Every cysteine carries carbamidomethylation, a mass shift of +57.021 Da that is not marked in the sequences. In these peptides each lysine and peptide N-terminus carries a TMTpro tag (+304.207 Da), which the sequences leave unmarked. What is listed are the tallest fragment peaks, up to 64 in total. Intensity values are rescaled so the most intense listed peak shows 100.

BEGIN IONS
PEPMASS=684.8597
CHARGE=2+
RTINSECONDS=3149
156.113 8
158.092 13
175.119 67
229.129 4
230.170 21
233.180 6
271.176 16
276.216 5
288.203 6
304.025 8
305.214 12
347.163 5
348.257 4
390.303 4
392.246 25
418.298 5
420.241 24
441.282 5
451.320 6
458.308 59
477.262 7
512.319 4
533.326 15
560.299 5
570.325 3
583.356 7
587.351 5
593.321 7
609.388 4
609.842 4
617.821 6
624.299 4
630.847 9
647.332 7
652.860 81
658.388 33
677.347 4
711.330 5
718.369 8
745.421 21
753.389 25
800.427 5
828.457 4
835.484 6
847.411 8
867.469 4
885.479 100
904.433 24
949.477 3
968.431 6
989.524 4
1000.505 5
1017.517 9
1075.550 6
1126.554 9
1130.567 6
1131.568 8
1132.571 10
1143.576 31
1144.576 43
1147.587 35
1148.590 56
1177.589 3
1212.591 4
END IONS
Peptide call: DGM[Oxidation]SAEGLLR (almost certain)
Modifications: oxidation on M3 | Formula: C50[13C]7H98N14[15N]2O20S | Calculated monoisotopic mass: 1367.7040 Da | Backbone bonds with an ion: 9 of 9 | Species: Rattus norvegicus | Stretches of unproven order: none
Ion assignments:
y1 175.119
y2 288.203
y4 458.308
y5 587.351
y6 658.388
y7 745.421
y9 949.477
b1 420.241
b2 477.262
b3 624.299
b4 711.330
b7 968.431
y1-NH3 158.092
y2-NH3 271.176
y4-NH3 441.282
y5-NH3 570.325
y8-CH4SO 828.457
y9-CH4SO 885.479
b3-CH4SO 560.299
b4-CH4SO 647.332
b5-CH4SO 718.369
b6-CH4SO 847.411
b7-CH4SO 904.433
b8-CH4SO 1017.517
a1 392.246
p-CH4SO(2+) 652.860
intact tag 305.214

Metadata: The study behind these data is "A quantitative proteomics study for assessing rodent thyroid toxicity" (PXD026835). Taxon: Rattus norvegicus. Conditions of this sample: strain: Wistar (RjHan:WI), male; material: liver; fraction: 2. Protease: trypsin. Tandem mass spectra were obtained on Q Exactive HF by means of HCD fragmentation.